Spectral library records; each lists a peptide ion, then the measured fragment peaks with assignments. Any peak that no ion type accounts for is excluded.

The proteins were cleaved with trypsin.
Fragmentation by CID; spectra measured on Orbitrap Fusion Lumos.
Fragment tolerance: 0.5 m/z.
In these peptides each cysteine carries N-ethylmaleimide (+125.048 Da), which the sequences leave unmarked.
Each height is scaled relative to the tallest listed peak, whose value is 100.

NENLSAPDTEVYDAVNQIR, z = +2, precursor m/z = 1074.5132
443.0 2 a4
471.2 5 b4
530.1 10 y4 or a5
541.1 2 b5-NH3
611.1 13 b6-H2O
629.1 13 b6 or y5
700.2 9 y6
815.2 9 y7
925.1 4 b9-NH3
952.8 5 y17++
978.4 15 y8
1077.4 2 y9
1152.5 3 b11-H2O
1170.2 2 b11
1206.4 5 y10
1307.5 4 y11
1315.4 2 b12-H2O
1316.4 3 b12-NH3
1448.6 4 b13
1519.7 100 y13
1520.6 7 y13 isotope
1590.6 13 y14
1591.7 3 y14 isotope
1600.6 3 b15-H2O
1618.7 5 b15
1677.7 13 y15
1790.7 3 y16
1956.7 2 b18-NH3
1973.7 4 b18
Probability: 99%

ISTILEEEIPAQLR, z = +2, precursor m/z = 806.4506
584.2 100 y5
585.2 4 y5 isotope
697.1 18 y6
797.2 13 precursor-H2O++
826.3 7 y7
897.2 9 b8-H2O
915.1 14 b8
955.3 9 y8
1010.3 24 b9-H2O
1028.3 41 b9
1084.6 16 y9
1107.5 4 b10-H2O
1197.5 7 y10
Probability: 99%

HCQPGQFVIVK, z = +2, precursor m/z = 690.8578
366.1 31 b2
475.9 45 b3-H2O
494.1 17 b3
605.2 20 y5
622.1 21 y10++
681.7 89 precursor-H2O++
887.4 100 y8
1015.4 29 y9
1022.3 20 b8
1135.3 24 b9
1234.4 13 b10
1243.6 20 y10
Probability: 99%

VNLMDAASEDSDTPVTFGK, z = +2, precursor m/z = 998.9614
351.2 9 y3
452.1 26 y4
616.1 7 a6
648.1 61 y6
698.1 15 b7-NH3
715.0 23 b7
749.2 28 y7
802.1 8 b8
864.3 11 y8
892.2 12 y17++
913.3 16 b9-H2O
931.2 16 b9
933.2 7 y9-H2O
951.2 26 y9
989.7 8 precursor-H2O++
1066.3 39 y10
1177.3 6 y11-H2O
1195.5 34 y11
1248.5 13 b12
1264.4 10 y12-H2O
1282.6 100 y12
1335.4 7 y13-H2O
1349.5 31 b13
1353.6 41 y13
1424.7 24 y14
1527.6 6 b15-H2O
1539.6 23 y15
1545.6 29 b15
1646.7 15 b16
1670.6 9 y16
1775.7 14 b17-H2O
1793.6 33 b17
Probability: 99%

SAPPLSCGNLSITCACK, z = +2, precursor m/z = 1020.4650
775.0 2 y5
941.3 100 y15++
975.3 3 y7
1784.7 3 y14
Probability: 99%

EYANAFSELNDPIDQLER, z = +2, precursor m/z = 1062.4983
417.2 6 y3
531.1 32 b5-H2O
545.3 10 y4
549.0 7 b5
660.2 29 y5
678.1 17 b6-H2O
714.7 6 y12++
870.2 100 y7
880.9 13 y15++
894.1 7 b8-H2O
895.1 8 b8-NH3
912.2 12 b8
916.3 10 y16++
985.2 48 y8
986.4 7 y8 isotope
1025.3 18 b9
1099.3 52 y9
1121.4 15 b10-H2O
1212.5 48 y10
1236.4 8 b11-H2O
1237.2 8 b11-H2O isotope
1254.4 33 b11
1255.3 9 b11 isotope
1341.5 19 y11
1342.3 6 y11 isotope
1410.6 7 y12-H2O
1428.7 66 y12
1447.4 6 b13-NH3
1464.6 8 b13
1575.6 33 y13
1579.7 11 b14
1646.7 14 y14
1707.6 6 b15
1820.6 6 b16
1949.7 10 b17
Probability: 99%